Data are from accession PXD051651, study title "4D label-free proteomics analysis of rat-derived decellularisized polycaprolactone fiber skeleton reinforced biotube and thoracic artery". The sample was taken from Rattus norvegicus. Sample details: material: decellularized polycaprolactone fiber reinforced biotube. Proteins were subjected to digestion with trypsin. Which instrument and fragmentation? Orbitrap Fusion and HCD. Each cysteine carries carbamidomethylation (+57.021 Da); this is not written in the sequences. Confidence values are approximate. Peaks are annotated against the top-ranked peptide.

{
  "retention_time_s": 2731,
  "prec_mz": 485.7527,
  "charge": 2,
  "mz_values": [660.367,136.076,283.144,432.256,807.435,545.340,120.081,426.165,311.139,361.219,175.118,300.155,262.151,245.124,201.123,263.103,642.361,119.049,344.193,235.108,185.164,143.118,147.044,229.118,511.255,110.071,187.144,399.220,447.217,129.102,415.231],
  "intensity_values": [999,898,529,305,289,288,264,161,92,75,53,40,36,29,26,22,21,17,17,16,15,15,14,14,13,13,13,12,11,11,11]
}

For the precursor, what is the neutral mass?
Subtract 1.00728 from the m/z and multiply the result by 2: 969.491 Da.

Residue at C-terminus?
Arginine (R)

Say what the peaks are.
120.081 (immonium F), 136.076 (immonium Y), 175.118 (y1), 201.123 (internal-DI-CO), 229.118 (internal-DI), 235.108 (internal-FD-CO), 245.124 (y2-NH3), 262.151 (y2), 263.103 (internal-FD), 283.144 (a2), 300.155 (internal-DIA), 311.139 (b2), 344.193 (y3-NH3), 361.219 (y3), 399.220 (internal-DIAV), 415.231 (y4-NH3), 426.165 (b3), 432.256 (y4), 545.340 (y5), 642.361 (y6-H2O), 660.367 (y6), 807.435 (y7)

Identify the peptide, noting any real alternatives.
YFDIAVSR, very strong, 99%

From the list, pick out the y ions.
y1, y2, y3, y4, y5, y6 and y7.